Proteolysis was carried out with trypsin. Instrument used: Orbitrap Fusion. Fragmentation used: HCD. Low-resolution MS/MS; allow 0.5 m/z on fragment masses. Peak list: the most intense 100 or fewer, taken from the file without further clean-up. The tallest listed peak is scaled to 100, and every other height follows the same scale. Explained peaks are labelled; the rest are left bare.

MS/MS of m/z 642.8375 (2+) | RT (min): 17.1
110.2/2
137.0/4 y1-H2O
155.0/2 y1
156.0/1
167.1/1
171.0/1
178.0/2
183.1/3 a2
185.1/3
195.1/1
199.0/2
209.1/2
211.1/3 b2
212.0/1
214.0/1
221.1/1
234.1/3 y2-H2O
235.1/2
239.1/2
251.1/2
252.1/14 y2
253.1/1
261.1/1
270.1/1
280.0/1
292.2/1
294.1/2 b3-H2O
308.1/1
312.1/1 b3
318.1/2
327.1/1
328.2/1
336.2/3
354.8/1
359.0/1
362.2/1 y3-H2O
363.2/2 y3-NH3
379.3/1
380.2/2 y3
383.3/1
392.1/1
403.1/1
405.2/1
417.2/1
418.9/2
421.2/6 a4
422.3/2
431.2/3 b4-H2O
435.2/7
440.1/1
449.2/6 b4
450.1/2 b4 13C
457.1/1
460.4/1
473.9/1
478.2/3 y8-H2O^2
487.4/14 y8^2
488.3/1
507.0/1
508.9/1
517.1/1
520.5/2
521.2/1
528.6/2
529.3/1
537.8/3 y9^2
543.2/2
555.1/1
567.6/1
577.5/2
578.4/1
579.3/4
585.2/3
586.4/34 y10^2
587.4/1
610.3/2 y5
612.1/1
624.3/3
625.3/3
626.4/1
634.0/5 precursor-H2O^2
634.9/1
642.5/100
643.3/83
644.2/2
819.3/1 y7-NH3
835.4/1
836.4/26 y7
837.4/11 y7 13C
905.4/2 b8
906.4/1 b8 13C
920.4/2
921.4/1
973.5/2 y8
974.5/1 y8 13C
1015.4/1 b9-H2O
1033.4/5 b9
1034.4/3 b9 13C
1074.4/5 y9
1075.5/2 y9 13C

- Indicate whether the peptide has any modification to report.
  Yes, it is modified: a heavy SILAC label on K11.

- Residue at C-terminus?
  K = lysine.

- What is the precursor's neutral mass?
  A neutral mass of 1283.660 Da follows from (m/z − 1.00728) × 2.

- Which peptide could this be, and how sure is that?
  IPTHPETEQPK[Label:13C(6)15N(2)] - high

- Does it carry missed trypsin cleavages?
  Missed cleavages: none.

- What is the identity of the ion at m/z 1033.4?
  The peak at m/z 1033.4 belongs to b9, i.e. the first 9 residues (IPTHPETEQ), charge 1+.

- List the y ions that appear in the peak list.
  y1, y2, y3, y5, y7, y8, y9 and y10.